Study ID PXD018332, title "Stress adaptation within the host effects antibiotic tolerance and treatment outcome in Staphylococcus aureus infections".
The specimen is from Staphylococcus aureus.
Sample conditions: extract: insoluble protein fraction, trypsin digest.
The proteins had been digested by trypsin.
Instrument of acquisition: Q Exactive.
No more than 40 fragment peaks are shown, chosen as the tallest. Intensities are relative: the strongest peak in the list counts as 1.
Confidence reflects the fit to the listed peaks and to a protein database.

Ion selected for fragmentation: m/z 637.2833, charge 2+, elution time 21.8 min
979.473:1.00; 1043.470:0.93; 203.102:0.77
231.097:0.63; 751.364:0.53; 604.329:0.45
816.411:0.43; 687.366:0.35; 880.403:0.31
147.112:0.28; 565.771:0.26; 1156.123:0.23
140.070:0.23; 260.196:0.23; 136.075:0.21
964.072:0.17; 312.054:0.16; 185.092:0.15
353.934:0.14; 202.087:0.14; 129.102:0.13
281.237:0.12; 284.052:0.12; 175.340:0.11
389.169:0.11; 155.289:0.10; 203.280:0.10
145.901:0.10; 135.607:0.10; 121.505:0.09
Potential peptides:
1) TEYEM(+15.99)TQDLK - 99%
Modifications: oxidation on M5
Error: -1.8 ppm
Explained intensity: 72%
Cleavages seen: 6 of 9
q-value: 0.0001
Species: Staphylococcus aureus
Observed mass: 1272.552 Da
Residues the ladder does not order: T1-E2, T6-D8
Assigned peaks: 129.10 [y1-H2O], 136.08 [imm. Y], 147.11 [y1], 203.10 [a2], 231.10 [b2], 260.20 [y2], 604.33 [y5], 687.37 [y6-CH4SO], 751.36 [y6], 816.41 [y7-CH4SO], 880.40 [y7], 979.47 [y8-CH4SO], 1043.47 [y8]